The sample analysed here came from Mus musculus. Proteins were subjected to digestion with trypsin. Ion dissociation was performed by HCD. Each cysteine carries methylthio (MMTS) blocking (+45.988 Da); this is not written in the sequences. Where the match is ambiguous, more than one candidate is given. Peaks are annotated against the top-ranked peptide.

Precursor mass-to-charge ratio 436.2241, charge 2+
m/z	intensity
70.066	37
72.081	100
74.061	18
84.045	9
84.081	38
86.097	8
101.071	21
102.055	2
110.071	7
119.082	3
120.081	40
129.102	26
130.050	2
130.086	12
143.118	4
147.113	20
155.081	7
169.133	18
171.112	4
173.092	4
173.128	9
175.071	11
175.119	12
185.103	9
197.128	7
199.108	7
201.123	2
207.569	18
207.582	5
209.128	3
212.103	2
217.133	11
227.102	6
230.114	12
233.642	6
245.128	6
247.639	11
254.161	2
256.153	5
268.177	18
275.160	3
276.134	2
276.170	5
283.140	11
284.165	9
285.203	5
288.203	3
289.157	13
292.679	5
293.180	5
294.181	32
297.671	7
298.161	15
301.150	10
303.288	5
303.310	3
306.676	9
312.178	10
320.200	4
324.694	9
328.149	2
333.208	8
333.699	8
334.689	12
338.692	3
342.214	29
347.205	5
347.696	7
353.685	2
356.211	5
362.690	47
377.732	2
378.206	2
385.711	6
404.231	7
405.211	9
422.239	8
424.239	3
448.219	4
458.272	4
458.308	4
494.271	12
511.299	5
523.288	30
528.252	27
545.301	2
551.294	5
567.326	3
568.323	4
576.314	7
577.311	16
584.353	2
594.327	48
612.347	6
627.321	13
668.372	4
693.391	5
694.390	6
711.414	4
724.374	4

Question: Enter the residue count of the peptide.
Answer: 7 residues in total.

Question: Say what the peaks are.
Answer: [(175.119, "y1 +R"), (312.178, "y2 +H"), (528.252, "y4 +SE"), (627.321, "y5 +V"), (724.374, "y6 +P"), (362.690, "y6++"), (245.128, "b2 +FP"), (353.685, "y6-H2O++"), (217.133, "a2"), (70.066, "Imm-P"), (72.081, "Imm-V"), (84.045, "Imm-E-H2O"), (102.055, "Imm-E"), (110.071, "Imm-H"), (120.081, "Imm-F")]

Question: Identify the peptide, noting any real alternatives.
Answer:
#1 FPVSEHR: 95%
Likely also present: KRPETVATQFK [z=3] - y1 147.113, b2 285.203, y2 294.181, y3 422.239, b4 511.299, y4 523.288, y5 594.327, b5 612.347, y6 693.391, b6 711.414